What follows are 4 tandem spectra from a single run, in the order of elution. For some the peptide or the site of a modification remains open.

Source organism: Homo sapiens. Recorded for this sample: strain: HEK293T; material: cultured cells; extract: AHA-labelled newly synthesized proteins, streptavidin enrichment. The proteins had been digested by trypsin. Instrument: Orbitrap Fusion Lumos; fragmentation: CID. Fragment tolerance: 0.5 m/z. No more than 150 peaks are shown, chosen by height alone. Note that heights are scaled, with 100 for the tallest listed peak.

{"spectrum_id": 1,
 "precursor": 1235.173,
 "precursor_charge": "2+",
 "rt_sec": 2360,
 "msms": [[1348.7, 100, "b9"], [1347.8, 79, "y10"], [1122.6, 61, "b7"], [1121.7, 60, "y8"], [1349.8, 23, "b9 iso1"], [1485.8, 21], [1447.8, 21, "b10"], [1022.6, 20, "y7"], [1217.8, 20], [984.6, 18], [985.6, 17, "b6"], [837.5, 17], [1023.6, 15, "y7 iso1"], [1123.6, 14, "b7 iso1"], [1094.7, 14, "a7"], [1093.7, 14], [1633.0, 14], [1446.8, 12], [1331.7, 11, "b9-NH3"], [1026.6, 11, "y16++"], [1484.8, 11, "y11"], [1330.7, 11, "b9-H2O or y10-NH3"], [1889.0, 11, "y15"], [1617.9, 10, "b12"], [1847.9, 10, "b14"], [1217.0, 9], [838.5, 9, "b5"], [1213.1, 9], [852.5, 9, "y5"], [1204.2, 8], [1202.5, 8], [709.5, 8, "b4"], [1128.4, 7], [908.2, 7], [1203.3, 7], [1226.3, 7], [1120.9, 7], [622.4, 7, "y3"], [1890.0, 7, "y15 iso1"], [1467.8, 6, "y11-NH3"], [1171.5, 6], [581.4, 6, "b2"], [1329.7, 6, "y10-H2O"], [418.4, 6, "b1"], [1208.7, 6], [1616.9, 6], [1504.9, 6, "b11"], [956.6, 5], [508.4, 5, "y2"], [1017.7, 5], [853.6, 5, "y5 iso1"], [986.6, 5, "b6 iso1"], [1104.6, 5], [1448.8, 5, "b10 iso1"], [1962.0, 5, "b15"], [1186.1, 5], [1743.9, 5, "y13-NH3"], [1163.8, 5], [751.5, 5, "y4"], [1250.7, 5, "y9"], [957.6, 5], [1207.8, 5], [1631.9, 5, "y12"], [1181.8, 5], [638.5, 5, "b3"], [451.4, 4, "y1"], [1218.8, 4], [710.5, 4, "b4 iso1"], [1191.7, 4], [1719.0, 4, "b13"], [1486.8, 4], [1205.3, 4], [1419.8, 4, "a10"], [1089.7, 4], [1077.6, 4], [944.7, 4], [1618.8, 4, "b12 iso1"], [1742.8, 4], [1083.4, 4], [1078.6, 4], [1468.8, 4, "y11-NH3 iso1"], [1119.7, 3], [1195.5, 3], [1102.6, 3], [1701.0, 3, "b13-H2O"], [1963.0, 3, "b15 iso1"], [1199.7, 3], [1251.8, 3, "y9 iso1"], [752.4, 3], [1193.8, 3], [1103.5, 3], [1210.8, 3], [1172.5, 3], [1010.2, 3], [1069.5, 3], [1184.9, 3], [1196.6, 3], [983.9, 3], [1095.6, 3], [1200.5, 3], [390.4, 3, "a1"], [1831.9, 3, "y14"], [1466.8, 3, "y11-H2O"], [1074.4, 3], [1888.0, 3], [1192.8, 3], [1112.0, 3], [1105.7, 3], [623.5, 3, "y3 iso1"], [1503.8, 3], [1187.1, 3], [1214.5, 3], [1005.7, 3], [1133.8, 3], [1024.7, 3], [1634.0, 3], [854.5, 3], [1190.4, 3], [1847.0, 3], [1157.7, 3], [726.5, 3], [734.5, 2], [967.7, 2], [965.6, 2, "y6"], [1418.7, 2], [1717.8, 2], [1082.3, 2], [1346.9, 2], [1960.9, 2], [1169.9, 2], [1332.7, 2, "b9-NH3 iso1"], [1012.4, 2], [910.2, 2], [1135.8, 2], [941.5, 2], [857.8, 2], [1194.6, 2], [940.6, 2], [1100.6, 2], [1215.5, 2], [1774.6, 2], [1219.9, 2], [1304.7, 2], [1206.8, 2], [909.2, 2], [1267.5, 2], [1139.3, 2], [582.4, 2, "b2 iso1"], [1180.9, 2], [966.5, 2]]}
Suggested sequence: (+304.21)-LYGAQ(+0.98)FHPEVGLTENGK(+304.21)
Confidence: weak, 60%
Not ruled out: (+304.21)-LYGAQFHPEVGLTEN(+0.98)GK(+304.21) [very weak, 30%]
Source protein: GMP synthase [glutamine-hydrolyzing] (GMPS, P49915); Organism: Homo sapiens; Observed mass: 2468.331 Da

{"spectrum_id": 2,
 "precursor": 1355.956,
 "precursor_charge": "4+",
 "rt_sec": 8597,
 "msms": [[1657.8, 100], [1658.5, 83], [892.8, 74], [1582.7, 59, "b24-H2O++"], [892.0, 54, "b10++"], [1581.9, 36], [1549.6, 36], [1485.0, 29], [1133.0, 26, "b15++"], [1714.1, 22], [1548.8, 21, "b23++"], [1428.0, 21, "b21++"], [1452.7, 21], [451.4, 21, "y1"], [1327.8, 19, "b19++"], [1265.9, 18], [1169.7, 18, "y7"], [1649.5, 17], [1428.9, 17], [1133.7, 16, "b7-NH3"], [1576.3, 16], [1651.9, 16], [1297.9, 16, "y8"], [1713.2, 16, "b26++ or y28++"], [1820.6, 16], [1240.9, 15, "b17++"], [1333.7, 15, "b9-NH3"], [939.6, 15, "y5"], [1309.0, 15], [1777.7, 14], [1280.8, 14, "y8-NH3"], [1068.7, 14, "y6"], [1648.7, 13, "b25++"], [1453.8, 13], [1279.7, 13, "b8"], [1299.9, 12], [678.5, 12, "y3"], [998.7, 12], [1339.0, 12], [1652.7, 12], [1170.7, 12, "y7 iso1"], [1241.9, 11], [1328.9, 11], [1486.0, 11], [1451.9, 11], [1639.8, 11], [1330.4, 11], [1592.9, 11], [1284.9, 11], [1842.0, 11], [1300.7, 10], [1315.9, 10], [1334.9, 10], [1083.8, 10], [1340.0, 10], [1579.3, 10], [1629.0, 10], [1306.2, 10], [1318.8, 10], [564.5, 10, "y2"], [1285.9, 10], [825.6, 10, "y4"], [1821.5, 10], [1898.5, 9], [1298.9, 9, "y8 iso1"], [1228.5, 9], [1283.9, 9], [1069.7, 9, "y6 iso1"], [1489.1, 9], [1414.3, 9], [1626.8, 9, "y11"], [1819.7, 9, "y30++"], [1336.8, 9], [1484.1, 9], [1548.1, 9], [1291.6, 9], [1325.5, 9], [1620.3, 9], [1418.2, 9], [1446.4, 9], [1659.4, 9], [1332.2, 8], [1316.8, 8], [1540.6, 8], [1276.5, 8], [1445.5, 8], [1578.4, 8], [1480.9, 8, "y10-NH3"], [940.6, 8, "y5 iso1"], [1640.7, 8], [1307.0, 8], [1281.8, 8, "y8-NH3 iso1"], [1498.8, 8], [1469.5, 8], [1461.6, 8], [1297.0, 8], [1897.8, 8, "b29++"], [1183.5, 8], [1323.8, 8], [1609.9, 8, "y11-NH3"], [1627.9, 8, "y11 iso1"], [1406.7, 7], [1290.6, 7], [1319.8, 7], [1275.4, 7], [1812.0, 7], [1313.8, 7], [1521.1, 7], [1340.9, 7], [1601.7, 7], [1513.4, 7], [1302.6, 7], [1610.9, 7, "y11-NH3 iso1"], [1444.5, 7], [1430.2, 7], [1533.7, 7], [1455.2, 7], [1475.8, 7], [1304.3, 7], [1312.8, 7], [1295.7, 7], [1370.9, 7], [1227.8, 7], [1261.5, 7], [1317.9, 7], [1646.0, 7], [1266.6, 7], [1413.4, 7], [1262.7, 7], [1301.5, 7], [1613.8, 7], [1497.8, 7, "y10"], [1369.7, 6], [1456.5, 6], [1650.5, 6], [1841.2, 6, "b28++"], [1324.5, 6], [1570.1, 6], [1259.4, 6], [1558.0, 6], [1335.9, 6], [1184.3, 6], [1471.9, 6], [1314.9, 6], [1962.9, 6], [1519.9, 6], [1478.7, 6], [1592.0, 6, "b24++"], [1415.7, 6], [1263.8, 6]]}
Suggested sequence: (+304.21)-YQGLQQQEAK(+304.21)PDGLVTDSSAELQSLEQQLEEAQTENFNIK(+304.21) picked at isotope +1
Confidence: weak, 50%
Not ruled out: (+304.21)-YQGLQQQEAK(+304.21)PDGLVTDSSAELQ(+0.98)SLEQQLEEAQTENFNIK(+304.21) [very weak, 10%]
Deamidation and a 13C precursor both add about 1 Da.
Observed mass: 5419.795 Da (M+1 peak)

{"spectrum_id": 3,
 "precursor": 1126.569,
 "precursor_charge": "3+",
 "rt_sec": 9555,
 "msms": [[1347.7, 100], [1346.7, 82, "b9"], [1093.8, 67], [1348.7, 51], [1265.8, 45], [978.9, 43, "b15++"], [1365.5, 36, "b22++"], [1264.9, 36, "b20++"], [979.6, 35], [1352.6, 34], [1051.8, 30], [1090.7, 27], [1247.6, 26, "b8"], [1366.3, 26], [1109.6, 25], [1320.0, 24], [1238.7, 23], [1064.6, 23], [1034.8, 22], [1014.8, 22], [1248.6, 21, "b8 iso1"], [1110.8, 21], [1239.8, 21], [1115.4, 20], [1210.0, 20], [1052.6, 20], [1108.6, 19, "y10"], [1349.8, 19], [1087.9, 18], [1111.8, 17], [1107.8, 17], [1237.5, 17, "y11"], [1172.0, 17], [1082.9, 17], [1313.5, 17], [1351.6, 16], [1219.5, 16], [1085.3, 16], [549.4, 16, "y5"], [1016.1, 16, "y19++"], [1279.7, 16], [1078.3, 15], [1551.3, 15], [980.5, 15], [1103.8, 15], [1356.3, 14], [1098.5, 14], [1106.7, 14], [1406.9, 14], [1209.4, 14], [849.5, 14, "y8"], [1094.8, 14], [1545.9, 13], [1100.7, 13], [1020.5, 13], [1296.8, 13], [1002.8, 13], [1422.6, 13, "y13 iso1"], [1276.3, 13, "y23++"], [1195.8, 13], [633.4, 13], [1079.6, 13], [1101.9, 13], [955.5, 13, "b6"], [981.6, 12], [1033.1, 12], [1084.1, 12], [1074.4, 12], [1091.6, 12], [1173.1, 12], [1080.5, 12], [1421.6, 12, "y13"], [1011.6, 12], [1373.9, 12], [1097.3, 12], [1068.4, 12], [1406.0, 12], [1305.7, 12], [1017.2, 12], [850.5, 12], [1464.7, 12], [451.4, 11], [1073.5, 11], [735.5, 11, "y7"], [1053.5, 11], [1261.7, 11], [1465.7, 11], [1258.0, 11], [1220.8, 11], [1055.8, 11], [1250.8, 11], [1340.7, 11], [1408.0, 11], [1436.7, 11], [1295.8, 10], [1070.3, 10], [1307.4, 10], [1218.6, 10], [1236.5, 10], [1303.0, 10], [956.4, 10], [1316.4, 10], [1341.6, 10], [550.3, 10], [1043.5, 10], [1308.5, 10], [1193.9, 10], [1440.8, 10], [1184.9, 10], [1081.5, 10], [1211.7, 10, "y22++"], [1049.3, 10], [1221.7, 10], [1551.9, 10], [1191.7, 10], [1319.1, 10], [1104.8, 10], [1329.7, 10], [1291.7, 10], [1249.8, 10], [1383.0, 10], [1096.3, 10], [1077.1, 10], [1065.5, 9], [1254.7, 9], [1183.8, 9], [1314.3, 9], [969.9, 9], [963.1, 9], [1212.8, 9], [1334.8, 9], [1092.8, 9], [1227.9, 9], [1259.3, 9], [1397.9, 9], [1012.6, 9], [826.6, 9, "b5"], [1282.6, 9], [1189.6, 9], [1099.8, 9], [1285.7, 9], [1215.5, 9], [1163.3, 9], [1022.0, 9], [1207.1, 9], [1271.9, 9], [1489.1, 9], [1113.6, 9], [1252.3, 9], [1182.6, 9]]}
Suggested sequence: (+304.21)-GFAFVEYEVPEAAQLALEQMNSVM(+15.99)LGGR picked at isotope +1
Confidence: strong, 85%
PTMs: a TMTpro tag on the N-terminus and oxidation on M24; Intensity explained: 17%; Source protein: Poly(U)-binding-splicing factor PUF60 (PUF60, Q9UHX1); Organism: Homo sapiens; Observed mass: 3376.685 Da (M+1 peak)

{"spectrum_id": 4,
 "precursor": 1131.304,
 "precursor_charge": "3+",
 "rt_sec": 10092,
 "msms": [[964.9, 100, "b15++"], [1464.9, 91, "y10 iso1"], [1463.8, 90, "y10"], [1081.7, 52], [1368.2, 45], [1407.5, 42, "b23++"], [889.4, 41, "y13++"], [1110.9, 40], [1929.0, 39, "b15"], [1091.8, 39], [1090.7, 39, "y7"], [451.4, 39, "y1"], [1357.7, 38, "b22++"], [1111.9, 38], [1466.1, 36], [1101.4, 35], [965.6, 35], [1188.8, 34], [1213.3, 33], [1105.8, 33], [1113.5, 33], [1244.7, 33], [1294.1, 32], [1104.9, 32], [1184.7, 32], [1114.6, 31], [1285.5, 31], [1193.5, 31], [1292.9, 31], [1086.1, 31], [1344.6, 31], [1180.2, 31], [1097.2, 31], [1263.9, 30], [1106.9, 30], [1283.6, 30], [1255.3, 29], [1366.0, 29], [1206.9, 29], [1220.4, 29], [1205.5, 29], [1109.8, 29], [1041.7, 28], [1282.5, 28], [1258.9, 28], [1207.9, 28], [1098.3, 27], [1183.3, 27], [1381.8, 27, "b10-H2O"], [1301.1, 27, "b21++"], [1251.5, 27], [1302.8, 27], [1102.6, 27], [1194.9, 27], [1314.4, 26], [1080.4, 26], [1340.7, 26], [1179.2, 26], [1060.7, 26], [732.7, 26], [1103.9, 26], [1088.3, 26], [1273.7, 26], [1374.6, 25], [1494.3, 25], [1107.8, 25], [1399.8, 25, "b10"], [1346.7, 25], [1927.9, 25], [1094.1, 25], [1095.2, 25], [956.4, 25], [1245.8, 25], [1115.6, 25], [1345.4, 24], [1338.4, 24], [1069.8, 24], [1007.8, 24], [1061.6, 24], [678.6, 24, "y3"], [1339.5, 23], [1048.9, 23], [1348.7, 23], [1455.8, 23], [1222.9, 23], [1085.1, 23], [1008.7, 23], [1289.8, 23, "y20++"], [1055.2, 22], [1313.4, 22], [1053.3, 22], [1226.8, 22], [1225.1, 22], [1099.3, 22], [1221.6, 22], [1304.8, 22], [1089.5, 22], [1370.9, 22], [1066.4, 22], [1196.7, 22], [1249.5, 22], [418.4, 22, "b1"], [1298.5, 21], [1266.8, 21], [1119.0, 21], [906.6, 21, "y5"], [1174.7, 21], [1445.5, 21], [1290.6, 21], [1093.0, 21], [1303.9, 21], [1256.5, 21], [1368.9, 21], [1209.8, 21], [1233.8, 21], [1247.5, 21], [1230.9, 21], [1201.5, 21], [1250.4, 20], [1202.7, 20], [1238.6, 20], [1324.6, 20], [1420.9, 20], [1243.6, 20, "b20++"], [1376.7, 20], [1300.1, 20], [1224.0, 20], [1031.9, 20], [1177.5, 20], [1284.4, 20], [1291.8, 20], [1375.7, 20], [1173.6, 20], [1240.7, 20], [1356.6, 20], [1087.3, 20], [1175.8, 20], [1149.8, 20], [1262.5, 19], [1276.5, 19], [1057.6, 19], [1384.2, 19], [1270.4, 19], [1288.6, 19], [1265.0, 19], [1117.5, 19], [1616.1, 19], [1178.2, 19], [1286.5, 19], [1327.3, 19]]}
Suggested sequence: (+304.21)-IPSLVILDDESEAQ(+0.98)LPEFLADIVQK(+304.21)
Confidence: weak, 40%
Not ruled out: (+304.21)-IPSLVILDDESEAQLPEFLADIVQK(+304.21) picked at isotope +1 [very weak, 10%]; (+304.21)-GDPGVIMQGPPGLPGPPGPPGPPGAVINIK(+304.21) [very weak, 10%]
Observed mass: 3390.890 Da